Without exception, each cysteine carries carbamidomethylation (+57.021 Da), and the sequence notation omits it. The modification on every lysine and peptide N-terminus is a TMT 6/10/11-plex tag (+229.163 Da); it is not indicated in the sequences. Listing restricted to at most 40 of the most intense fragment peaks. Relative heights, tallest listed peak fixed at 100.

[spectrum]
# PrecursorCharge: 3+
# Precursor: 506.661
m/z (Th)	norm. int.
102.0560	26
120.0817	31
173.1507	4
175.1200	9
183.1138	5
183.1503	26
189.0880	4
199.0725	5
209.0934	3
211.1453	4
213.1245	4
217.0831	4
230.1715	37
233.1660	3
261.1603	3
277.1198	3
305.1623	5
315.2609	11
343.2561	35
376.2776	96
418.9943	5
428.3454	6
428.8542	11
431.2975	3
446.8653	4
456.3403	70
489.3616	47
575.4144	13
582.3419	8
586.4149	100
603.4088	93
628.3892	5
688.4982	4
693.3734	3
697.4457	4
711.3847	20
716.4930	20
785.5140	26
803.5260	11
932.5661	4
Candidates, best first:
1. LLFISEPIK [99%]
Elemental formula: C68[13C]8H126N12[15N]2O17
Share of listed intensity explained: 88%
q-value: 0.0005
Protein match: LacI family DNA-binding transcriptional regulator (H16_B1806, Q0K086)
Taxon: Cupriavidus necator
Measured neutral mass: 1516.961 Da
Order not shown by the fragments: none
Peaks accounted for:
586.4149: y3
376.2776: y1
603.4088: b3
456.3403: b2
489.3616: y2
230.1715: whole tag
343.2561: b1
120.0817: imm. F
102.0560: imm. E
785.5140: b5-H2O
183.1503: internal PI-CO
716.4930: b4
575.4144: a3
803.5260: b5
315.2609: a1
428.3454: a2
199.0725: internal SE-H2O
697.4457: y4-H2O
217.0831: internal SE
688.4982: a4
211.1453: internal PI
932.5661: b6
189.0880: internal SE-CO
233.1660: internal LF-CO
261.1603: internal LF

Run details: Origin (species): Cupriavidus necator H16. Experimental condition: strain: H16; material: cells. The protease here was trypsin. The instrument was Q Exactive. Multiply charged fragments may be listed at their singly charged m/z, since the data were charge-deconvoluted.